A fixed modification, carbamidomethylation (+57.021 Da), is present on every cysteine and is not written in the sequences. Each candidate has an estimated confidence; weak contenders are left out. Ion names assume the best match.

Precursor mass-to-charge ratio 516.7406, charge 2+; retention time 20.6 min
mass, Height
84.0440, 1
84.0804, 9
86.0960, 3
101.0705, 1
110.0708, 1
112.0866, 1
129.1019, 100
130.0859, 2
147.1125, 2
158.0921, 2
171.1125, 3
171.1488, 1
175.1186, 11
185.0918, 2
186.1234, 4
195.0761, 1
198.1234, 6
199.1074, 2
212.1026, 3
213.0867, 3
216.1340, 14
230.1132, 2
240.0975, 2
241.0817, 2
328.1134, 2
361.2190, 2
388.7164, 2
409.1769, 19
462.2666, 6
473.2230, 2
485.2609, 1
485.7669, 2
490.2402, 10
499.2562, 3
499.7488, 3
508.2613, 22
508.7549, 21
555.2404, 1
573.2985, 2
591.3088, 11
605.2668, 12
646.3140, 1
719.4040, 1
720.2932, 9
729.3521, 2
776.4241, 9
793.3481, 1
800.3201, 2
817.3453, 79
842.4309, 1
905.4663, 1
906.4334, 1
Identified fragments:
- 175.1186: y1
- 490.2402: y3
- 605.2668: y4
- 720.2932: y5
- 817.3453: y6
- 409.1769: y6^2+
- 473.2230: y7^2+
- 216.1340: b2
- 158.0921: y1-NH3
- 800.3201: y6-NH3
- 198.1234: b2-H2O
- 199.1074: b2-NH3
- 185.0918: int. PD-CO
- 213.0867: int. PD
- 328.1134: int. PDD
- 84.0440: Imm-E-H2O
- 84.0804: Imm-K-NH3
- 112.0866: Imm-R-NH3
Peptide call: SKPDDWER
Assignment confidence: confident
Close rivals: none
PTMs: none
Chemical formula: C44H65N13O16
Theoretical neutral mass: 1031.4672 Da
Precursor error: -0.6 ppm
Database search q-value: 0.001
Neutral mass: 1031.467 Da
Peptide ends: one end was not made by the enzyme
Order not fixed by the main ion series: W6-E7

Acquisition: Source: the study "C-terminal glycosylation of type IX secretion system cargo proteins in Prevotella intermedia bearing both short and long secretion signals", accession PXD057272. Organism(s): Prevotella intermedia ATCC 25611 = DSM 20706. Sample details: strain: ATCC 25611; medium: brain-heart infusion and tryptic soy broth with hemin, vitamin K and cysteine; time: 24 h growth. The proteins underwent trypsin digestion. Spectrometer: Orbitrap Fusion Lumos.